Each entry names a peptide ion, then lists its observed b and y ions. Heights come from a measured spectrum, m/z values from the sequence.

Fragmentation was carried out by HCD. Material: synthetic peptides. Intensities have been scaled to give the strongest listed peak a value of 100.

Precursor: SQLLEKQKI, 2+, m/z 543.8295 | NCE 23
132.102/4% [y1];
216.098/100% [b2];
260.197/15% [y2];
329.182/46% [b3];
388.255/8% [y3];
436.284/24% [y7 2+];
442.266/13% [b4];
478.282/61% [b8 2+];
500.314/7% [y8 2+];
516.350/24% [y4];
571.309/12% [b5];
645.393/28% [y5];
699.404/4% [b6];
758.477/53% [y6];
827.462/33% [b7];
871.561/67% [y7];
955.557/6% [b8]

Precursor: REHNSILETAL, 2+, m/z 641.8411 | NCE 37
132.102/18% [y1];
203.139/18% [y2];
286.151/5% [b2];
304.187/3% [y3];
312.646/100% [b5 2+];
369.188/36% [b6 2+];
423.210/10% [b3];
425.730/24% [b7 2+];
490.251/16% [b8 2+];
537.253/7% [b4];
540.775/3% [b9 2+];
624.285/44% [b5];
737.369/80% [b6];
850.453/32% [b7];
979.496/33% [b8];
1080.543/4% [b9];
1151.580/4% [b10]

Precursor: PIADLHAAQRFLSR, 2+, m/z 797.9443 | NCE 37
175.119/45% [y1];
211.144/24% [b2];
262.151/7% [y2];
282.181/11% [b3];
375.235/3% [y3];
397.208/49% [b4];
510.292/8% [b5];
522.303/16% [y4];
537.296/2% [b10 2+];
543.302/18% [y9 2+];
599.844/100% [y10 2+];
647.351/14% [b6];
657.357/8% [y11 2+];
692.876/11% [y12 2+];
718.388/7% [b7];
749.418/5% [y13 2+];
789.425/50% [b8];
806.463/3% [y6];
877.500/5% [y7];
948.537/8% [y8];
1073.585/2% [b10];
1085.596/5% [y9];
1420.770/3% [b13]

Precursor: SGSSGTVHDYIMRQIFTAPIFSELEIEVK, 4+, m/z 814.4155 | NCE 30
147.113/17% [y1];
246.181/16% [y2];
375.224/9% [y3];
473.758/3% [y8 2+];
488.308/17% [y4];
547.292/10% [y9 2+];
593.954/3% [b16 3+];
617.350/29% [y5];
627.637/5% [b17 3+];
652.361/35% [y11 2+];
683.667/5% [b19 3+];
687.879/3% [y12 2+];
721.362/4% [b20 3+];
730.435/43% [y6];
760.352/7% [b14 2+];
799.395/7% [b22 3+];
816.894/20% [b15 2+];
859.477/24% [y7];
890.428/17% [b16 2+];
940.952/30% [b17 2+];
946.509/54% [y8];
976.470/100% [b18 2+];
1024.997/9% [b19 2+];
1081.539/48% [b20 2+];
1093.578/45% [y9];
1155.073/8% [b21 2+];
1206.662/8% [y10];
1303.714/7% [y11]

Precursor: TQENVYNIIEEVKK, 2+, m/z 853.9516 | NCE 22
147.113/21% [y1];
230.114/47% [b2];
275.208/22% [y2];
359.156/30% [b3];
374.276/13% [y3];
473.199/12% [b4];
503.319/13% [y4];
572.267/50% [b5];
632.361/16% [y5];
735.331/10% [b6];
739.398/45% [y12 2+];
745.445/16% [y6];
803.428/9% [y13 2+];
858.529/14% [y7];
962.458/12% [b8];
972.572/25% [y8];
1135.636/100% [y9];
1204.584/10% [b10];
1333.627/11% [b11];
1432.695/11% [b12];
1477.790/59% [y12];
1560.790/7% [b13]

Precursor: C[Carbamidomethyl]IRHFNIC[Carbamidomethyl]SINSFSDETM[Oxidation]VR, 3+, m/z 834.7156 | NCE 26
175.119/8% [y1];
414.700/26% [b6 2+];
471.242/7% [b7 2+];
551.258/28% [b8 2+];
594.774/40% [b9 2+];
651.313/35% [y5];
651.316/35% [b10 2+];
708.337/40% [b11 2+];
751.853/29% [b12 2+];
766.340/56% [y6];
781.335/6% [y13 2+];
825.387/100% [b13 2+];
828.393/28% [b6];
853.372/48% [y7];
868.903/16% [b14 2+];
926.417/8% [b15 2+];
941.477/17% [b7];
1000.440/29% [y8];
1087.472/33% [y9];
1201.515/44% [y10]

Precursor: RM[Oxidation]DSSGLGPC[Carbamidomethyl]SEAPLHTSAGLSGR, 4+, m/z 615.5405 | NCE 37
175.119/16% [y1];
232.140/3% [y2];
304.144/2% [b2];
319.172/9% [y3];
410.685/3% [b8 2+];
419.171/9% [b3];
432.257/6% [y4];
443.230/34% [y9 2+];
489.278/22% [y5];
499.773/6% [y10 2+];
547.267/16% [y16 3+];
548.299/43% [y11 2+];
560.315/19% [y6];
583.817/31% [y12 2+];
647.347/60% [y7];
648.339/23% [y13 2+];
650.256/98% [b6];
691.855/35% [y14 2+];
719.339/5% [y22 3+];
748.395/100% [y8];
763.340/51% [b7];
771.870/27% [y15 2+];
820.362/66% [b8];
848.907/5% [y17 2+];
885.454/42% [y9];
998.538/12% [y10];
1095.591/43% [y11];
1166.628/9% [y12];
1382.702/7% [y14]

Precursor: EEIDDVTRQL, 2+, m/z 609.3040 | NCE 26
132.102/3% [y1];
259.092/48% [b2];
260.160/7% [y2];
372.177/5% [b3];
416.262/18% [y3];
423.719/1% [y7 2+];
479.727/1% [b8 2+];
480.261/9% [y8 2+];
487.203/2% [b4];
517.309/61% [y4];
543.757/2% [b9 2+];
544.783/1% [y9 2+];
602.230/4% [b5];
616.378/28% [y5];
701.299/3% [b6];
731.405/40% [y6];
802.346/1% [b7];
846.432/100% [y7];
958.448/10% [b8];
959.516/53% [y8];
1086.506/3% [b9];
1088.558/2% [y9]

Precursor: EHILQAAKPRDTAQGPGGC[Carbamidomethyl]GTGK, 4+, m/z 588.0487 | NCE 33
147.113/5% [y1];
204.134/11% [y2];
267.109/5% [b2];
305.182/3% [y3];
311.171/5% [b5 2+];
362.203/8% [y4];
367.169/100% [y8 2+];
380.193/28% [b3];
395.679/30% [y9 2+];
459.709/4% [y10 2+];
477.928/5% [b13 3+];
493.277/13% [b4];
520.615/18% [b14 3+];
522.234/7% [y5];
539.622/14% [b15 3+];
579.255/28% [y6];
621.336/13% [b5];
636.277/78% [y7];
657.334/10% [y20 3+];
680.870/5% [b12 2+];
692.373/16% [b6];
716.389/35% [b13 2+];
729.841/24% [y15 2+];
733.330/51% [y8];
763.410/15% [b7];
780.418/25% [b14 2+];
790.351/49% [y9];
808.929/51% [b15 2+];
829.407/4% [y17 2+];
864.926/5% [y18 2+];
928.955/5% [y19 2+]

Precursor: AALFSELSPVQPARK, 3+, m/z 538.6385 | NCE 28
143.081/17% [b2];
147.113/1% [y1];
236.156/2% [y4 2+];
256.166/28% [b3];
300.185/1% [y5 2+];
303.214/1% [y2];
349.719/1% [y6 2+];
374.251/1% [y3];
398.245/18% [y7 2+];
403.234/3% [b4];
441.761/17% [y8 2+];
471.304/26% [y4];
490.266/1% [b5];
498.303/14% [y9 2+];
562.825/15% [y10 2+];
599.362/10% [y5];
606.341/100% [y11 2+];
619.309/1% [b6];
679.875/83% [y12 2+];
698.431/2% [y6];
732.393/1% [b7];
736.417/28% [y13 2+];
771.936/4% [y14 2+];
795.484/27% [y7];
819.425/1% [b8];
882.516/13% [y8];
916.477/1% [b9];
995.600/4% [y9];
1015.546/1% [b10];
1124.642/1% [y10];
1211.674/1% [y11]

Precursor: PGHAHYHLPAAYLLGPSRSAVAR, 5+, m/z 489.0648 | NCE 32
155.081/2% [b2];
175.119/9% [y1];
281.831/4% [y8 3+];
292.140/1% [b3];
300.839/1% [y9 3+];
337.503/1% [b9 3+];
338.533/1% [y10 3+];
345.224/1% [y3];
361.182/2% [b10 3+];
363.178/2% [b4];
373.717/3% [y7 2+];
400.683/9% [b7 2+];
416.262/1% [y4];
422.243/27% [y8 2+];
450.754/100% [y9 2+];
457.225/19% [b8 2+];
500.236/2% [b5];
503.294/5% [y5];
505.751/6% [b9 2+];
507.296/94% [y10 2+];
510.291/1% [y15 3+];
541.270/28% [b10 2+];
563.838/23% [y11 2+];
576.789/60% [b11 2+];
645.370/6% [y12 2+];
658.320/25% [b12 2+];
663.300/1% [b6];
680.888/1% [y13 2+];
714.862/4% [b13 2+];
800.359/6% [b7];
913.443/15% [b8];
1152.570/2% [b11]